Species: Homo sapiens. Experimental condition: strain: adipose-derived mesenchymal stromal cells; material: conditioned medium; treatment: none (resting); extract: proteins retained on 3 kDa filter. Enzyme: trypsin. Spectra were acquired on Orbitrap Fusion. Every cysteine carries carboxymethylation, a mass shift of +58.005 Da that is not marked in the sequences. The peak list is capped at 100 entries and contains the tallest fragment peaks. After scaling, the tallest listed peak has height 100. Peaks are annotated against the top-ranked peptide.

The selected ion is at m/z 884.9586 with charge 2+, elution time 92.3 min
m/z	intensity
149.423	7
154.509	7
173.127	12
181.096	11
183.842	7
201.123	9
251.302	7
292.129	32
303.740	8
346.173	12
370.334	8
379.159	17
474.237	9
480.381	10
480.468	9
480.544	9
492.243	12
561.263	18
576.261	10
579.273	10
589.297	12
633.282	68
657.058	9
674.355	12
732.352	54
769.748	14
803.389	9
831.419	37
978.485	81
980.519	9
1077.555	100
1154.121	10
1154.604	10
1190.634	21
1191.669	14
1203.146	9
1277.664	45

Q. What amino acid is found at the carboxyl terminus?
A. Lysine [K].

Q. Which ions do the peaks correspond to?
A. 173.127 a2 | 201.123 b2 | 292.129 internal-YQ | 346.173 b3-H2O | 379.159 internal-SYQ | 474.237 b4-H2O | 492.243 b4 | 561.263 b5-H2O | 576.261 y5 | 579.273 b5 | 633.282 y6 | 674.355 b6-H2O | 732.352 y7 | 831.419 y8 | 978.485 y9 | 1077.555 y10 | 1190.634 y11 | 1277.664 y12

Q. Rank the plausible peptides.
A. LSYQSIVFVVGGEENK
Posterior probability: 99%
Competing matches: none found